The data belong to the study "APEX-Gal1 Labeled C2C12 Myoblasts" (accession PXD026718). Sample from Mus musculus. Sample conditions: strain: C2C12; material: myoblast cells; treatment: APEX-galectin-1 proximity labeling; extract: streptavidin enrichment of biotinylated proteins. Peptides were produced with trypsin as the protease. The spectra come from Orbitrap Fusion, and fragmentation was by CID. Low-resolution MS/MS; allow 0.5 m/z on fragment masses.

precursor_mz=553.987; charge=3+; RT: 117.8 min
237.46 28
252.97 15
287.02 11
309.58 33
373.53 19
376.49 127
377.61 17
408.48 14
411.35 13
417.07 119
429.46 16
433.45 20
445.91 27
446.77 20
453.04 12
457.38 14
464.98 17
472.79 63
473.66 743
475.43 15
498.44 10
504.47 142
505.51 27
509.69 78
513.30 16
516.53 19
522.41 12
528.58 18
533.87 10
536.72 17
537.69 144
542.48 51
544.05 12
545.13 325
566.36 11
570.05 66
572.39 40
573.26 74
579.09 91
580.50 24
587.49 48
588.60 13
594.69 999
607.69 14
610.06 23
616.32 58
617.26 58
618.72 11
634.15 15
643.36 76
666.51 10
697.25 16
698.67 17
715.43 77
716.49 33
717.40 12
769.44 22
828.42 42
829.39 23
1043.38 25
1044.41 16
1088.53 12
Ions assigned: y1 376.49; y2 473.66; y8++ 545.13; b3 572.39; b8++ 537.69; y9++ or b9++ 594.69; y1 13C 377.61
Proposed sequence: (tmt)-QDVSPFGNIPK(tmt) (30%)
Precursor neutral mass: 1658.939 Da